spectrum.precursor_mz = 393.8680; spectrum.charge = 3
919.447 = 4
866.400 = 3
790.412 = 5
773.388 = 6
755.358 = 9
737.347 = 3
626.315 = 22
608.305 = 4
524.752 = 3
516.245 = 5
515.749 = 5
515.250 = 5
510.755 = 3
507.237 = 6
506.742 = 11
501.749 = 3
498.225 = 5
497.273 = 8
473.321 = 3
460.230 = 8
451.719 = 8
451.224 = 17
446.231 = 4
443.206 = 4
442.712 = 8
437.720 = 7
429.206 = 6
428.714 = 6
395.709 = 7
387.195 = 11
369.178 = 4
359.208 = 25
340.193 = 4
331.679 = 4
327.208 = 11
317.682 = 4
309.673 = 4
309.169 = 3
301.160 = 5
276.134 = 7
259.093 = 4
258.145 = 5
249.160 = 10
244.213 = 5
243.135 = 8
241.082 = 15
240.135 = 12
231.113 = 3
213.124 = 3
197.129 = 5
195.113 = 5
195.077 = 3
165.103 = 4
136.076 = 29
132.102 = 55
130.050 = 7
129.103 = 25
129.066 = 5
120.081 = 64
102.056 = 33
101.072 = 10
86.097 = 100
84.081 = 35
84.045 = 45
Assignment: KEKEFQEEL
Chance of being right: 0.99
Alternative assignments: none in contention
Mods: none | Monoisotopic mass: 1178.5819 Da | Error: +0.2 ppm | Intensity explained: 63% | Cleavages seen: 5 of 8 | Organism: Homo sapiens | Precursor neutral mass: 1178.582 Da
Peaks accounted for:
Imm-E-H2O: 84.045
Imm-K-NH3: 84.081
Imm-L/I: 86.097
Imm-Q: 101.072
Imm-E: 102.056
Imm-F: 120.081
y1: 132.102
b2-H2O: 240.135
int(EE-H2O): 241.082
y2-H2O: 243.135
b2: 258.145
int(EE): 259.093
int(FQ): 276.134
b5^2+: 331.679
b6-NH3^2+: 387.195
b6^2+: 395.709
b7-H2O^2+: 451.224
b7-NH3^2+: 451.719
b7^2+: 460.230
b4-H2O: 497.273
b8-H2O^2+: 515.749
b8^2+: 524.752
b6-NH3: 773.388
b6: 790.412
b7: 919.447

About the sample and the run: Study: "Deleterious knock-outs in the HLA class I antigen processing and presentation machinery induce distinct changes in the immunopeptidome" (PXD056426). Taxonomy: Homo sapiens. Recorded for this sample: strain: HAP1; material: cultured cells; extract: HLA class I immunopeptides (W6/32 immunoprecipitation). The peptides were analyzed without enzymatic digestion. Fragmentation was carried out by HCD, with Q Exactive HF as the instrument.